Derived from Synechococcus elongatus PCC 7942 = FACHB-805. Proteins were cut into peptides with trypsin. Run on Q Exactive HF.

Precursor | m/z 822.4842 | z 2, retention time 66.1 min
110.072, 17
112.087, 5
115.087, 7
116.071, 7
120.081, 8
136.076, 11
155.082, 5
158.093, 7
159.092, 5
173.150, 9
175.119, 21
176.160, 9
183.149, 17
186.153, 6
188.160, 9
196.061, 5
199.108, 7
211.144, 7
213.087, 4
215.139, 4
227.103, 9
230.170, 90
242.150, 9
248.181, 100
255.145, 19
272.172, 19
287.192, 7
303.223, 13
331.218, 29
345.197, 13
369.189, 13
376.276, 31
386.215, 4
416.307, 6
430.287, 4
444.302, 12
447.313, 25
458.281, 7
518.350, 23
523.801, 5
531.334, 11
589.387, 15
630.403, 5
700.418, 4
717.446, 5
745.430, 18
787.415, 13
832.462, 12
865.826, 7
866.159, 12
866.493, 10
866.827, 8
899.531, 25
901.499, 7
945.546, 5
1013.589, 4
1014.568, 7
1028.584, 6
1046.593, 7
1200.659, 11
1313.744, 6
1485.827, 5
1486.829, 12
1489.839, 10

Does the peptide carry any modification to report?
Yes, the following: a TMT 6/10/11-plex tag on the N-terminus.

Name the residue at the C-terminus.
Arginine (R).

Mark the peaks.
230.170  whole tag
331.218  b1
899.531  y8
175.119  y1
255.145  y2-17
272.172  y2
745.430  b5
303.223  a1
369.189  y3-17
832.462  b6
444.302  b2
1200.659  y11
531.334  b3
1046.593  b8
158.093  y1-17
1313.744  y12
1028.584  b8-18
416.307  a2
945.546  b7
630.403  b4
112.087  immonium R-17
386.215  y3

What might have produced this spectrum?
1. (tmt)-TISVDSITLVNPR [high, 99%]

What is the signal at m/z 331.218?
At m/z 331.218 the ion is b1, which denotes the first residue (T), charge 1+.

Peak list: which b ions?
b1, b2, b3, b4, b5, b6, b7 and b8.

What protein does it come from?
Chromophore lyase CpcS/CpeS (cpcS, Q31P22), residues 139 to 151; it is shared, with other genes numbering 1.

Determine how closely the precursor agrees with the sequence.
Taking 822.4801 as the calculated m/z, the error equals +5.0 ppm.